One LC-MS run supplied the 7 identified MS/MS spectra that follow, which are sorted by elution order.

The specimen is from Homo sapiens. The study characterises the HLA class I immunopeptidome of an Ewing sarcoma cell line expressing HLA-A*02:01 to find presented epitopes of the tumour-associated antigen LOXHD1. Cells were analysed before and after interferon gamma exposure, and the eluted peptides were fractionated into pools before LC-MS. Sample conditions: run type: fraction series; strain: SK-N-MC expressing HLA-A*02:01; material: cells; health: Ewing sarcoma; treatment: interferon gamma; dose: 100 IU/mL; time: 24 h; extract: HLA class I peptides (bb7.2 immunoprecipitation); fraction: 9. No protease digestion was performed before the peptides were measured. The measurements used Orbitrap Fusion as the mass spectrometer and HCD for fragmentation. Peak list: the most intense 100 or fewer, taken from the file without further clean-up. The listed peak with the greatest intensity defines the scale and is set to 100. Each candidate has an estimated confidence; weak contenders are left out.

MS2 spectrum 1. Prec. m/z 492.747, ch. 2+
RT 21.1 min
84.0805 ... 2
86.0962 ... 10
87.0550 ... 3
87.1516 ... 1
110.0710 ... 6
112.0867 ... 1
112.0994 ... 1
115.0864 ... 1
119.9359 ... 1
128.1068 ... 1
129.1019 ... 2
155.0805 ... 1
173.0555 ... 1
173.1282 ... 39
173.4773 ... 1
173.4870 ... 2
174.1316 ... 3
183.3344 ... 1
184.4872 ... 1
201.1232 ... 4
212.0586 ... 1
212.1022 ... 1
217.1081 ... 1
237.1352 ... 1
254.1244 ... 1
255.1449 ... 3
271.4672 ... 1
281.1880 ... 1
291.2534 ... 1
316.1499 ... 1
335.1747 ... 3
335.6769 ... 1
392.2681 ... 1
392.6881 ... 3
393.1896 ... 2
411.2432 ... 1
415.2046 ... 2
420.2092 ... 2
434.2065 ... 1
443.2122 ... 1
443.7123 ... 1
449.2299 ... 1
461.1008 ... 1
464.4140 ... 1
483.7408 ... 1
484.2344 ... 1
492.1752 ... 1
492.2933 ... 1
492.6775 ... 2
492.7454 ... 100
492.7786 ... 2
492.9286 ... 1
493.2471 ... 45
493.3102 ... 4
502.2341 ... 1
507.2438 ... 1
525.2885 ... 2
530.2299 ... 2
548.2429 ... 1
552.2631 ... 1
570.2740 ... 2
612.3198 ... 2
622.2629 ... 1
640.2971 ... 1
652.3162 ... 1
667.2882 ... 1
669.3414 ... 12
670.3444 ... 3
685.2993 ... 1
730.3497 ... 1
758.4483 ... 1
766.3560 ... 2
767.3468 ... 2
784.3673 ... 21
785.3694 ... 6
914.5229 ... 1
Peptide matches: {"SLDGSNRHV": 0.99}
Intensity explained: 86%
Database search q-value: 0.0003
Assignments: 492.7454: precursor++ | 493.2471: precursor++ iso1 | 173.1282: a2 | 784.3673: y7 | 669.3414: y6 | 86.0962: imm L/I | 785.3694: y7 iso1 | 110.0710: imm H | 201.1232: b2 | 87.0550: imm N | 255.1449: y2 | 335.1747: y6++ | 392.6881: y7++ | 670.3444: y6 iso1 | 174.1316: a2 iso1 | 525.2885: y4 | 612.3198: y5 | 767.3468: y7-NH3 | 393.1896: y7++ iso1 | 415.2046: int(GSNR) | 766.3560: y7-H2O | 483.7408: precursor-H2O++ | 316.1499: b3 | 112.0867: imm R-NH3 | 434.2065: b8++ | 652.3162: y6-NH3 | 484.2344: precursor-NH3++ | 449.2299: y8++ | 335.6769: y6++ iso1 | 173.0555: int(DG) | 237.1352: y2-H2O | 730.3497: b7 | 411.2432: y3

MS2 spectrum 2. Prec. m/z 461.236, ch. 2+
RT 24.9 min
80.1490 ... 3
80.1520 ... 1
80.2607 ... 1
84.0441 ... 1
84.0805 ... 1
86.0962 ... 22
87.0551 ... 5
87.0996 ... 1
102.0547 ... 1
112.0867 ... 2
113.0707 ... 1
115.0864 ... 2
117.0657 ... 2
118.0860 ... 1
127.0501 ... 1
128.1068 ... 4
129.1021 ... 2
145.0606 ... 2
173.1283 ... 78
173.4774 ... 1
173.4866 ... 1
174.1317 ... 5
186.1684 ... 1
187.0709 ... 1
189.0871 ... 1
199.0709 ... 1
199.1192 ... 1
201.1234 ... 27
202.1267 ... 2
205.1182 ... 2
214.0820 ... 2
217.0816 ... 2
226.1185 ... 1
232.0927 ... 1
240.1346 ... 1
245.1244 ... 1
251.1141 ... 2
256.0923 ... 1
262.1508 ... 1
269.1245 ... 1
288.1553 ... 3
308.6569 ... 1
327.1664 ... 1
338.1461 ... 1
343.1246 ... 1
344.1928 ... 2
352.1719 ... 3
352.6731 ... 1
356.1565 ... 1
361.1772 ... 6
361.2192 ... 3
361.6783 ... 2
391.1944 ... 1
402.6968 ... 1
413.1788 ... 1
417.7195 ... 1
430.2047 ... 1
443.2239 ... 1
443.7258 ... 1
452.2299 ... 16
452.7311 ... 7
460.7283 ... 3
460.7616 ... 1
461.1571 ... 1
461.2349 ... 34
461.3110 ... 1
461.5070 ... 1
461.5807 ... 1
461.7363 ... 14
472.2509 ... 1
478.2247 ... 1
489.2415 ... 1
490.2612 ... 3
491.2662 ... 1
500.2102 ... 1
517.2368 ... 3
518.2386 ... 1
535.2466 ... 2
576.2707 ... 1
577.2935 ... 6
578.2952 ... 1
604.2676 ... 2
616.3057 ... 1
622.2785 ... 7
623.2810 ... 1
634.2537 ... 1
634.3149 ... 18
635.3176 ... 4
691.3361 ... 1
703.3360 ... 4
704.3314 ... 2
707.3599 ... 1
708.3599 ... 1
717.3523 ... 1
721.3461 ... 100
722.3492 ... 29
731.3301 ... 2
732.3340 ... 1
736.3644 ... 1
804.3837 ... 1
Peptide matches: {"SLSGSERSV": 0.99}
Intensity explained: 83%
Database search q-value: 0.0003
Assignments: 721.3461: y7 | 173.1283: a2 | 461.2349: precursor++ | 722.3492: y7 iso1 | 201.1234: b2 | 86.0962: imm L/I | 634.3149: y6 | 452.2299: precursor-H2O++ | 452.7311: precursor-H2O++ iso1 | 577.2935: y5 | 361.1772: y7++ | 174.1317: a2 iso1 | 703.3360: y7-H2O | 635.3176: y6 iso1 | 361.2192: y3 | 490.2612: y4 | 288.1553: b3 | 352.1719: y7-H2O++ | 145.0606: int(SG) | 202.1267: b2 iso1 | 117.0657: int(SG-CO) | 205.1182: y2 | 344.1928: y3-NH3 | 361.6783: y7++ iso1 | 217.0816: int(SE) | 112.0867: imm R-NH3 | 214.0820: int(SGS-H2O) | 232.0927: int(SGS) | 417.7195: y8++ | 118.0860: y1 | 87.0996: imm L/I iso1 | 578.2952: y5 iso1 | 102.0547: imm E | 189.0871: int(SE-CO) | 491.2662: y4 iso1 | 352.6731: y7-H2O++ iso1 | 430.2047: int(GSER) | 717.3523: b7 | 402.6968: b8++ | 804.3837: b8 | 199.0709: int(SE-H2O) | 84.0441: imm E-H2O | 327.1664: b4-H2O | 127.0501: int(SG-H2O) | 616.3057: y6-H2O | 308.6569: y6-H2O++ | 472.2509: y4-H2O

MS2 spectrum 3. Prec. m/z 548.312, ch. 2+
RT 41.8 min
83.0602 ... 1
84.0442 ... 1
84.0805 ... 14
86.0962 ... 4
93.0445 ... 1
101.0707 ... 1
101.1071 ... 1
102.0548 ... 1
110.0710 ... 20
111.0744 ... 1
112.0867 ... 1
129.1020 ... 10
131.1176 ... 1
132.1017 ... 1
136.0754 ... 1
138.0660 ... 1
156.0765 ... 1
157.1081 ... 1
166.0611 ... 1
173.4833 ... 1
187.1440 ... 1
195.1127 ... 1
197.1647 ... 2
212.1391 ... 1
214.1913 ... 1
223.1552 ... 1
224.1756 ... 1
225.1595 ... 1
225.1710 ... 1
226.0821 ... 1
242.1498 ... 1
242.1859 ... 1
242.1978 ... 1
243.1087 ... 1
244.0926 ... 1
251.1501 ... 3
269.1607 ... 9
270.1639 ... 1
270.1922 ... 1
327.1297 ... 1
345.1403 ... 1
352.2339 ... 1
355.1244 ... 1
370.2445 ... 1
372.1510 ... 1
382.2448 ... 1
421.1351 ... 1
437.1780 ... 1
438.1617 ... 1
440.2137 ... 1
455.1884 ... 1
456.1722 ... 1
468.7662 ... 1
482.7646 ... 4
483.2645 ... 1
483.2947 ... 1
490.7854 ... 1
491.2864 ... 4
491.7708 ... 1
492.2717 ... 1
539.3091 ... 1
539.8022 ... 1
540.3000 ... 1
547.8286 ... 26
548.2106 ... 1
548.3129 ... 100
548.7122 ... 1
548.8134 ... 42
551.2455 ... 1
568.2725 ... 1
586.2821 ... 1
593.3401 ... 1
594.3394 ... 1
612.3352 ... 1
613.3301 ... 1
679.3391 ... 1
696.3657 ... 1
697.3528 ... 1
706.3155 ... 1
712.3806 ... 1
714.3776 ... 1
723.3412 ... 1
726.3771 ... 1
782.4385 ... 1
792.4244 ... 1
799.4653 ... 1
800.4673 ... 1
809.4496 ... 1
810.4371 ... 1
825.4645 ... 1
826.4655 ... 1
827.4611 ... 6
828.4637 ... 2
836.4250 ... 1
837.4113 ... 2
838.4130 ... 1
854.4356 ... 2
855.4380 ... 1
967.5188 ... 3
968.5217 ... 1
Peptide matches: {"KLQNETLHL": 0.99}
Intensity explained: 78%
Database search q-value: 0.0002
Assignments: 548.3129: precursor++ | 548.8134: precursor++ iso1 | 110.0710: imm H | 84.0805: imm K-NH3 | 269.1607: y2 | 827.4611: b7 | 482.7646: b8++ | 86.0962: imm L/I | 967.5188: y8 | 251.1501: y2-H2O | 854.4356: y7 | 837.4113: y7-NH3 | 828.4637: b7 iso1 | 726.3771: y6 | 809.4496: b7-H2O | 836.4250: y7-H2O | 539.8022: precursor-NH3++ | 539.3091: precursor-H2O++ | 483.2645: b8++ iso1 | 810.4371: b7-NH3 | 327.1297: int(NET-H2O) | 799.4653: a7 | 714.3776: b6 | 101.1071: a1 | 968.5217: y8 iso1 | 226.0821: int(NE-H2O) | 242.1859: b2 | 244.0926: int(NE) | 370.2445: b3 | 382.2448: y3 | 242.1498: y4++ | 224.1756: b2-H2O | 111.0744: imm H iso1 | 613.3301: b5 | 270.1639: y2 iso1 | 84.0442: imm E-H2O | 101.0707: imm Q | 352.2339: b3-H2O | 372.1510: int(QNE) | 855.4380: y7 iso1 | 540.3000: precursor-NH3++ iso1 | 243.1087: int(QN) | 697.3528: b6-NH3 | 102.0548: imm E | 612.3352: y5 | 696.3657: b6-H2O | 225.1595: b2-NH3 | 800.4673: a7 iso1 | 132.1017: y1 | 838.4130: y7-NH3 iso1 | 345.1403: int(NET) | 483.2947: y4 | 214.1913: a2

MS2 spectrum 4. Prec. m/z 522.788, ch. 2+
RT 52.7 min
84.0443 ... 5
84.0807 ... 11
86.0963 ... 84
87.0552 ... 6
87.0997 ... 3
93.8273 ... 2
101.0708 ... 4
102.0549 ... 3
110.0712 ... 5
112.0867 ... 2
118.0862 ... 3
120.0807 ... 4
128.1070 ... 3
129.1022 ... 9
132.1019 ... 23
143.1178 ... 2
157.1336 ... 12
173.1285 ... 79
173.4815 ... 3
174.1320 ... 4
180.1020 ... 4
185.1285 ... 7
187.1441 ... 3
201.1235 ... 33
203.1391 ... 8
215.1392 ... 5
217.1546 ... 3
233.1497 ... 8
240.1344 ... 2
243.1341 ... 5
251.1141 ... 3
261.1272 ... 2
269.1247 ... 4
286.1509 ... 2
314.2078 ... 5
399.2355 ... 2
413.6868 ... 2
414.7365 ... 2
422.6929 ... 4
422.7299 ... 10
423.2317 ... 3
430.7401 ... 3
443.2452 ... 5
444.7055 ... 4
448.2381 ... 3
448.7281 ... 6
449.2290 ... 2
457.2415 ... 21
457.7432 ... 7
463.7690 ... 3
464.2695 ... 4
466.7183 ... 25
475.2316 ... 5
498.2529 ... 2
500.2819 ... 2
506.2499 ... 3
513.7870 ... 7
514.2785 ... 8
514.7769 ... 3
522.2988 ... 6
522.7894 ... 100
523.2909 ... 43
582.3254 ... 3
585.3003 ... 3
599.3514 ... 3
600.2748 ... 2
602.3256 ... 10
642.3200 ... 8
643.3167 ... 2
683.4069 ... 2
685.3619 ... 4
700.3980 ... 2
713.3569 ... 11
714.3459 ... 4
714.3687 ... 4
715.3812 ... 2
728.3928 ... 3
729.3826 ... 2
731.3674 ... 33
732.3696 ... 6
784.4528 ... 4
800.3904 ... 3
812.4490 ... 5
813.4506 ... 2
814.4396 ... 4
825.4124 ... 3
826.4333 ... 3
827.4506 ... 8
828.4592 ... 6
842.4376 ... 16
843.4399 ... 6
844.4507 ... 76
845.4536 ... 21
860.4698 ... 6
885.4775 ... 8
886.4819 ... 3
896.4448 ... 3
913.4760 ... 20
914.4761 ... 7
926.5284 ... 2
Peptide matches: {"SLLERENAL": 0.99}
Intensity explained: 77%
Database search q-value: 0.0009
Assignments: 522.7894: precursor++ | 86.0963: imm L/I | 173.1285: a2 | 844.4507: y7 | 523.2909: precursor++ iso1 | 731.3674: y6 | 201.1235: b2 | 132.1019: y1 | 845.4536: y7 iso1 | 457.2415: b8++ | 913.4760: b8 | 842.4376: b7 | 713.3569: y6-H2O | 422.7299: y7++ | 602.3256: y5 | 514.2785: precursor-NH3++ | 203.1391: y2 | 885.4775: a8 | 513.7870: precursor-H2O++ | 914.4761: b8 iso1 | 457.7432: b8++ iso1 | 185.1285: y2-H2O | 843.4399: b7 iso1 | 732.3696: y6 iso1 | 87.0552: imm N | 448.7281: b8-NH3++ | 443.2452: b4 | 243.1341: int(LE) | 215.1392: int(LE-CO) | 314.2078: b3 | 84.0443: imm E-H2O | 814.4396: a7 | 714.3459: y6-NH3 | 174.1320: a2 iso1 | 728.3928: b6 | 514.7769: precursor-NH3++ iso1 | 896.4448: b8-NH3 | 599.3514: b5 | 448.2381: b8-H2O++ | 582.3254: b5-NH3 | 825.4124: b7-NH3 | 102.0549: imm E | 585.3003: y5-NH3 | 87.0997: imm L/I iso1 | 886.4819: a8 iso1 | 423.2317: y7++ iso1 | 449.2290: b8-NH3++ iso1 | 399.2355: int(LER) | 112.0867: imm R-NH3 | 700.3980: a6 | 286.1509: int(ER)

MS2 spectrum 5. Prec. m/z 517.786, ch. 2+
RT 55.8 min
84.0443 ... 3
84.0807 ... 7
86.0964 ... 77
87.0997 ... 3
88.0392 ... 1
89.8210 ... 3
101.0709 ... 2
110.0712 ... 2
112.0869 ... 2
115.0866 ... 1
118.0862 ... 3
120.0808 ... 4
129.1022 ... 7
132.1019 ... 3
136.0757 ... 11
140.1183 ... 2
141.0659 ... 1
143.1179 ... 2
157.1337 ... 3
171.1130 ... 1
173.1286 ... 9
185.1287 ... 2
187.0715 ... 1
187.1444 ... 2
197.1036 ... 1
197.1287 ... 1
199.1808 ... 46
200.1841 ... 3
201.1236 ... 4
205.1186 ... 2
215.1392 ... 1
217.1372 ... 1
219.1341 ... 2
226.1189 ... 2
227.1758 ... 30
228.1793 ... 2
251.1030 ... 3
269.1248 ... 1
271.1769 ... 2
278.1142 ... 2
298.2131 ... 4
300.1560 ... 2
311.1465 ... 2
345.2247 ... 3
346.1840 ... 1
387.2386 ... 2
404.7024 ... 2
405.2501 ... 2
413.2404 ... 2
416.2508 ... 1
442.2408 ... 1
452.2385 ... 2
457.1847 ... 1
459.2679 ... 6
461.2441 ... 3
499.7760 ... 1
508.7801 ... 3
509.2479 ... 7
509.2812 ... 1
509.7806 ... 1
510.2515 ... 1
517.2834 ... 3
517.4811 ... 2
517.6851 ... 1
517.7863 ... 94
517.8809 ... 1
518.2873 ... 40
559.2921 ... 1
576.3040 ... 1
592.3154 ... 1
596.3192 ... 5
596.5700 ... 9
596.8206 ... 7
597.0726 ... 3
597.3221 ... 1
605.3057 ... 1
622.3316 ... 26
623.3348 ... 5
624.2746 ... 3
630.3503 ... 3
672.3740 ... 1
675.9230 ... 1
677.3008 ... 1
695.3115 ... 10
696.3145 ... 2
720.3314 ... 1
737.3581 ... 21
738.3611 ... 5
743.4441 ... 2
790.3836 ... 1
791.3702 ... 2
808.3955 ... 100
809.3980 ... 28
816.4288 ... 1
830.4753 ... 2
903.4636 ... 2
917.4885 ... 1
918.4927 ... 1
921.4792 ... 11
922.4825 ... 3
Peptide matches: {"LLADYNGRL": 0.99}
Intensity explained: 79%
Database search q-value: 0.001
Assignments: 808.3955: y7 | 517.7863: precursor++ | 86.0964: imm L/I | 199.1808: a2 | 518.2873: precursor++ iso1 | 227.1758: b2 | 809.3980: y7 iso1 | 622.3316: y5 | 737.3581: y6 | 921.4792: y8 | 136.0757: imm Y | 459.2679: y4 | 738.3611: y6 iso1 | 623.3348: y5 iso1 | 298.2131: b3 | 922.4825: y8 iso1 | 200.1841: a2 iso1 | 157.1337: int(LA-CO) | 87.0997: imm L/I iso1 | 132.1019: y1 | 345.2247: y3 | 508.7801: precursor-H2O++ | 461.2441: y8++ | 413.2404: b4 | 185.1287: int(LA) | 452.2385: b8++ | 903.4636: b8 | 228.1793: b2 iso1 | 300.1560: int(LAD) | 271.1769: y2-NH3 | 112.0869: imm R-NH3 | 791.3702: y7-NH3 | 278.1142: int(YN) | 404.7024: y7++ | 187.0715: int(AD) | 509.2812: precursor-H2O++ iso1 | 790.3836: y7-H2O | 720.3314: y6-NH3 | 442.2408: y4-NH3 | 509.7806: precursor-H2O++ iso2 | 576.3040: b5 | 605.3057: y5-NH3 | 88.0392: imm D
Likely interfering peptide: KLYPQLSSV (2+, m/z 517.80): 118.0862: y1 | 205.1186: y2 | 405.2501: b3 | 630.3503: y6 | 743.4441: b6 | 830.4753: b7

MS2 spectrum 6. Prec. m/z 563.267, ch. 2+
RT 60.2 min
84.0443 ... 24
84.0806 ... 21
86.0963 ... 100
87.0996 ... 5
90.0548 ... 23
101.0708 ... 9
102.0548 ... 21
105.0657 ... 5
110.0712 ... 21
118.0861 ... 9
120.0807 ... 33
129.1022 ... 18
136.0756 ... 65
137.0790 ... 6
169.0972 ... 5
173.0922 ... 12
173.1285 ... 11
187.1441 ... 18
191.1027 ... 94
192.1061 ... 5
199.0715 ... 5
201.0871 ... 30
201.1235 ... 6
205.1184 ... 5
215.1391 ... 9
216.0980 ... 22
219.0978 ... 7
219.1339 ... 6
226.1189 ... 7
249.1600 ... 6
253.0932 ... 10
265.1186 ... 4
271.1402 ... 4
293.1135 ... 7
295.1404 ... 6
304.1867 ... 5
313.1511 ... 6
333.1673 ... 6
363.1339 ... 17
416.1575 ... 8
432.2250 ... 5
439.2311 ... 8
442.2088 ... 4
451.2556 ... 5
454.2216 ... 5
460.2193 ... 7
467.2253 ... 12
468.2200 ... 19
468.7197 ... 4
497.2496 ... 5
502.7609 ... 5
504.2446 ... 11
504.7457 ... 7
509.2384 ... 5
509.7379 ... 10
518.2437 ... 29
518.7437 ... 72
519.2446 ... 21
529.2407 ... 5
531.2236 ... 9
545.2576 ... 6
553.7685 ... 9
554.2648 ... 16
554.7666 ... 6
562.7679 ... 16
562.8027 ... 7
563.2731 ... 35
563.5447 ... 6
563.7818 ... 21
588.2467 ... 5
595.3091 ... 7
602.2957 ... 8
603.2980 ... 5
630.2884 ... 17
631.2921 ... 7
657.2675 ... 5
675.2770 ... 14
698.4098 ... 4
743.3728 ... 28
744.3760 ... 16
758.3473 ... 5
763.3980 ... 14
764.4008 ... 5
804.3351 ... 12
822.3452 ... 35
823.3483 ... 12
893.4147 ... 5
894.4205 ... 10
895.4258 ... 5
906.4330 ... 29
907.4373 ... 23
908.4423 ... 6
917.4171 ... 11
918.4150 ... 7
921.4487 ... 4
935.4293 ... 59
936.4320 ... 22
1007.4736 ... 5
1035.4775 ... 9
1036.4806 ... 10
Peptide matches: {"SQM[+15.9949]PAGSFITA": 0.99}
Intensity explained: 46%
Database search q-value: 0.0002
Assignments: 86.0963: imm L/I | 191.1027: y2 | 935.4293: b9 | 822.3452: b8 | 120.0807: imm F | 84.0443: imm Q-NH3 | 90.0548: y1 | 907.4373: a9 | 216.0980: b2 | 936.4320: b9 iso1 | 363.1339: b3 | 554.2648: precursor-H2O++ | 763.3980: y8 | 675.2770: b7 | 823.3483: b8 iso1 | 173.0922: y2-H2O | 804.3351: b8-H2O | 917.4171: b9-H2O | 1036.4806: b10 | 531.2236: b5 | 101.0708: imm Q | 226.1189: int(PAG) | 918.4150: b9-H2O iso1 | 460.2193: int(PAGSF) | 595.3091: y6 | 908.4423: a9 iso1 | 554.7666: precursor-H2O++ iso1 | 313.1511: int(PAGS) | 764.4008: y8 iso1 | 588.2467: b6 | 657.2675: b7-H2O | 758.3473: b8-CH4SO | 451.2556: y4 | 199.0715: b2-NH3 | 169.0972: int(PA) | 304.1867: y3 | 192.1061: y2 iso1 | 87.0996: imm L/I iso1
Likely interfering peptide: TLDHYLYEA (2+, m/z 562.77): 215.1391: b2 | 219.0978: y2 | 467.2253: b4 | 630.2884: b5 | 743.3728: b6 | 906.4330: b7 | 1035.4775: b8

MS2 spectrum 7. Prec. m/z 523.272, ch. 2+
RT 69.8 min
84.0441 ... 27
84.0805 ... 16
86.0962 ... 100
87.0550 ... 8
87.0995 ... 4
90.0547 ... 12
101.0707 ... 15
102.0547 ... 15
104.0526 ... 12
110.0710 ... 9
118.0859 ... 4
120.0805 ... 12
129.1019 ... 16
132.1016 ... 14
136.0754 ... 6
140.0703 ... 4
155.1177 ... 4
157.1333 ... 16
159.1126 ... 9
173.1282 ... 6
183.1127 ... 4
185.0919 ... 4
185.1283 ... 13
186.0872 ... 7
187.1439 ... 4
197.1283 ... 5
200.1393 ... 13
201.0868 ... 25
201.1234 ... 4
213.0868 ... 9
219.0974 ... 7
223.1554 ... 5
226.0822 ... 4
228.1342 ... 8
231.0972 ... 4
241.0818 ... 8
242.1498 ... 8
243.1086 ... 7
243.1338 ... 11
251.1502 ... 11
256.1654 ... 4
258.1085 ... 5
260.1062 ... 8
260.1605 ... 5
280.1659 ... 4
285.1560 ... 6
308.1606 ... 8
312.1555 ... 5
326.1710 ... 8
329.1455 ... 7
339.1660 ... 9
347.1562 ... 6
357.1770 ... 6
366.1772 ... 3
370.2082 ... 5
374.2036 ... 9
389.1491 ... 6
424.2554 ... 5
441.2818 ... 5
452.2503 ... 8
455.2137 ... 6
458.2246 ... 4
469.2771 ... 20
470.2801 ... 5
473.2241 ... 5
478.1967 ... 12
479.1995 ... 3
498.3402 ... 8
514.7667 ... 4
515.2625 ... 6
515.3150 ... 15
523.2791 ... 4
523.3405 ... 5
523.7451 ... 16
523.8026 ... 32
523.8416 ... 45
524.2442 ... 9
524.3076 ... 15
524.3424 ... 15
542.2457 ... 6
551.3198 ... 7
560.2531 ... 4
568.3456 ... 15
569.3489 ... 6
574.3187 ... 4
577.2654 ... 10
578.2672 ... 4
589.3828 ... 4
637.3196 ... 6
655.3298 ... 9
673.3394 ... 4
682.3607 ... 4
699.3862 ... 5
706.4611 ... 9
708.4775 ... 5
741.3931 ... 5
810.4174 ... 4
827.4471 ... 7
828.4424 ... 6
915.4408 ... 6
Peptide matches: {"ALANVVMQEA": 0.99}
Intensity explained: 42%
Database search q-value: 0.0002
Assignments: 86.0962: imm L/I | 84.0441: imm E-H2O | 201.0868: y2-H2O | 469.2771: b5 | 157.1333: a2 | 101.0707: imm Q | 568.3456: b6 | 102.0547: imm E | 185.1283: b2 | 478.1967: y4 | 90.0547: y1 | 104.0526: imm M | 577.2654: y5 | 87.0550: imm N | 452.2503: b5-NH3 | 827.4471: b8 | 551.3198: b6-NH3 | 329.1455: y3-H2O | 219.0974: y2 | 285.1560: int(ANV) | 569.3489: b6 iso1 | 389.1491: int(MQE) | 347.1562: y3 | 370.2082: b4 | 470.2801: b5 iso1 | 441.2818: a5 | 699.3862: b7 | 810.4174: b8-NH3 | 256.1654: b3 | 682.3607: b7-NH3 | 87.0995: imm L/I iso1 | 578.2672: y5 iso1 | 479.1995: y4 iso1